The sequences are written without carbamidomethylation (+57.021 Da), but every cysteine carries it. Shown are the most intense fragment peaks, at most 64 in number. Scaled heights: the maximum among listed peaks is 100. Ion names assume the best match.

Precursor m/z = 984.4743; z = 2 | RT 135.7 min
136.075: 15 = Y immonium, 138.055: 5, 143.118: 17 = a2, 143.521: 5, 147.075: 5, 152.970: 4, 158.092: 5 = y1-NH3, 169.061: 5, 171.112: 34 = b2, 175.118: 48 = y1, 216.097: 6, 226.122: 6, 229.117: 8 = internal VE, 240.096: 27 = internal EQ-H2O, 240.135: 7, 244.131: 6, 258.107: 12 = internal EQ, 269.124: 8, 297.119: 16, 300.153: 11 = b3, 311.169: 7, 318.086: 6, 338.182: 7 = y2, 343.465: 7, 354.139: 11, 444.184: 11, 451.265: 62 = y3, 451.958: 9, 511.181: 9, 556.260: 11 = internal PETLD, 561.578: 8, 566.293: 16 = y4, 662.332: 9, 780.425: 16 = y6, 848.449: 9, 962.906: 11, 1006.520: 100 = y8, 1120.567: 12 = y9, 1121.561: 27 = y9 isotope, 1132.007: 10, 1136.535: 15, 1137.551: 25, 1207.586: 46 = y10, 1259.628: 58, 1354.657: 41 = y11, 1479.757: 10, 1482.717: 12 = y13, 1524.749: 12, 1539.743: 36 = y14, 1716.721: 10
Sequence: AVEQGGAFSNPETLDLYR via the M+1 peak
Chance of being right: 0.85
Modified residues: none; Formula: C86H131N23O30; Calculated mass: 1965.9432 Da; Intensity explained: 64%; Protein's organism: Homo sapiens; Neutral mass: 1966.934 Da (M+1 peak)

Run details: Source species: Homo sapiens. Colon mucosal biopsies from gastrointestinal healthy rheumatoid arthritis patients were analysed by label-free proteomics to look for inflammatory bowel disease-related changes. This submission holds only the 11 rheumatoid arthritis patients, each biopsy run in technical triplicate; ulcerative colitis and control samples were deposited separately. Experimental condition: material: colon mucosa biopsy; clinical group: rheumatoid arthritis, gastrointestinal healthy; method: label-free LC-MS/MS, Q Exactive Plus, positive DDA. Enzyme used for proteolysis: trypsin. These are HCD spectra.